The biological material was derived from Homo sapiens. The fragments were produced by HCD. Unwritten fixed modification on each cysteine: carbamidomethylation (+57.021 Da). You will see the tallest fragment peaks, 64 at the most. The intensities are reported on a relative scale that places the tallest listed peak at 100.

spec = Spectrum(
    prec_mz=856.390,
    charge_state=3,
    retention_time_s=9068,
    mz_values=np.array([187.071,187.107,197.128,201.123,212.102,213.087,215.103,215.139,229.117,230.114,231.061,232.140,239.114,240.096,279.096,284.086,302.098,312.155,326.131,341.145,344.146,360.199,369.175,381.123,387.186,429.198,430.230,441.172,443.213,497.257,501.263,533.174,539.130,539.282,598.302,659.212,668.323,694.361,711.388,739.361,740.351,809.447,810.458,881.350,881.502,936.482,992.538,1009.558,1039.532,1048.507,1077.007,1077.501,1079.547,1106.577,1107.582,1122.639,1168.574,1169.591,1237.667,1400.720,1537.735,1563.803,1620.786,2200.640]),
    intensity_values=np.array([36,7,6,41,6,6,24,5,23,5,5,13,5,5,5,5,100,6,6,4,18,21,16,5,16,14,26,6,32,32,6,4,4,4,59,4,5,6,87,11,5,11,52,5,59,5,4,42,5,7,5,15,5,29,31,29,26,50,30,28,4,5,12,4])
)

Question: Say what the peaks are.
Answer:
y2 +GR	232.140
y3 +Q	360.199
y4 +H	497.257
y5 +T	598.302
y6 +L	711.388
y7 +V	810.458
y8 +A	881.502
y9 +Q	1009.558
y10 +L	1122.639
y11 +D	1237.667
y12 +Y	1400.720
y13 +Y	1563.803
y14 +G	1620.786
y19^2	1077.007
b2 +AD	187.071
b3 +D	302.098
y6-NH3	694.361
y9-NH3	992.538
b3-H2O	284.086
internal LT-H2O	197.128
internal DI-CO	201.123
internal LT	215.139
internal DI	229.117
internal DD	231.061
internal TH	239.114
internal YD	279.096
internal DDI	344.146
internal CGY	381.123

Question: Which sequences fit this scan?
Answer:
1. ADDIGSNNCGYYDLQAVLTHQGR [secure]